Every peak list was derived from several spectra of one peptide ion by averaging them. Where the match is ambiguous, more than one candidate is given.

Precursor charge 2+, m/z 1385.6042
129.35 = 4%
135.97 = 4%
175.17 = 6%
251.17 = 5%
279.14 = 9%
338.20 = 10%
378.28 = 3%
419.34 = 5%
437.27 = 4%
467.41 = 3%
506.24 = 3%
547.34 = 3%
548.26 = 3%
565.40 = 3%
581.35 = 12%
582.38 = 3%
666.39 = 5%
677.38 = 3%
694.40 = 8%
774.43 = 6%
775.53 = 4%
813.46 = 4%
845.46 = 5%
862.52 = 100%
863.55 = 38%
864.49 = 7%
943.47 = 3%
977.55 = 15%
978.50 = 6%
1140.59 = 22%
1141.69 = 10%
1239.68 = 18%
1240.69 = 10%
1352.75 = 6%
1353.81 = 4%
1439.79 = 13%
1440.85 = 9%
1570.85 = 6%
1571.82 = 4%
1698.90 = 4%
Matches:
1. DYVQC[+57.0215]FEEQ[+0.9840]MSLVYDPAINEYR	90%
2. DYVQ[+0.9840]C[+57.0215]FEEQMSLVYDPAINEYR	10%
Modified residues: carbamidomethylation on C5 and deamidation on Q9; Formula: C122H176N28O42S2; Backbone bonds with an ion: 17 of 21; Stretches of unproven order: D1-Y2, E7-Q9, P16-A17
Fragment matches, assuming the first:
mz,ion
862.52,y7
863.55,y7 13C
1140.59,y9
1239.68,y10
977.55,y8
1439.79,y12
581.35,y4
1141.69,y9 13C
1240.69,y10 13C
338.20,y2
1440.85,y12 13C
279.14,b2
694.40,y5
978.50,y8 13C
175.17,y1
1570.85,y13
1352.75,y11
666.39,b5
251.17,a2
845.46,y7-NH3
1571.82,y13 13C
1353.81,y11 13C
813.46,b6
506.24,b4
677.38,y5-NH3
467.41,y3
378.28,b3
582.38,y4 13C

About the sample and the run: Species sampled: Zea mays. Fragmented by HCD. Fragment masses are of low resolution, good to about 0.5 m/z.